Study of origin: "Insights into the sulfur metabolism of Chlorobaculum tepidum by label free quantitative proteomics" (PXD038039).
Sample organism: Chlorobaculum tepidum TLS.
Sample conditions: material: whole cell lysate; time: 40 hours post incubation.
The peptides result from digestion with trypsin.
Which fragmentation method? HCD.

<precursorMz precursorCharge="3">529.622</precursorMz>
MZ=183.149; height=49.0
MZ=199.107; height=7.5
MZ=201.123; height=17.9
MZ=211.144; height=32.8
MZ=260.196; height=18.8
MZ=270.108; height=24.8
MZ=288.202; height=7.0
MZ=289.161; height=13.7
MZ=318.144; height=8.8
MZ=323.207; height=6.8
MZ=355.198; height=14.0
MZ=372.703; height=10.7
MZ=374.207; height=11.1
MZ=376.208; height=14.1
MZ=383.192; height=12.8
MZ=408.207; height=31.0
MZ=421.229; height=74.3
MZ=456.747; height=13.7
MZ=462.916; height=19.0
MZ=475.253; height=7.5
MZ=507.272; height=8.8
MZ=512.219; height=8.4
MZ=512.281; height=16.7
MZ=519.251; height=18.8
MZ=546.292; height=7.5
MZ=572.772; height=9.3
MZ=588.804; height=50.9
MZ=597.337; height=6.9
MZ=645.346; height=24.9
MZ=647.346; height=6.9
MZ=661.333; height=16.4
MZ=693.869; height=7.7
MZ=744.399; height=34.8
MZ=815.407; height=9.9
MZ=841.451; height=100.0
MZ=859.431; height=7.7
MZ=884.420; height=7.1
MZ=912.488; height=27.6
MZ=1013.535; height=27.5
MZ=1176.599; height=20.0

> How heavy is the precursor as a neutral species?
The calculation (m/z − 1.00728) × 3 returns 1585.844 Da.

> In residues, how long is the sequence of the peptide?
A total of 14 residues.

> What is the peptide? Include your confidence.
#1 ISPLYTAPPKTENR	99%

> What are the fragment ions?
m/z 183.149: int(PL-CO)
m/z 201.123: b2
m/z 211.144: int(PL)
m/z 289.161: y2
m/z 323.207: int(PPK)
m/z 372.703: y6++
m/z 374.207: int(PLY)
m/z 421.229: y7++
m/z 456.747: y8++
m/z 462.916: y12+++
m/z 475.253: int(PLYT)
m/z 507.272: y9++
m/z 519.251: y4
m/z 546.292: int(PLYTA)
m/z 588.804: y10++
m/z 645.346: y11++
m/z 647.346: y5
m/z 693.869: y12++
m/z 744.399: y6
m/z 841.451: y7
m/z 912.488: y8
m/z 1013.535: y9
m/z 1176.599: y10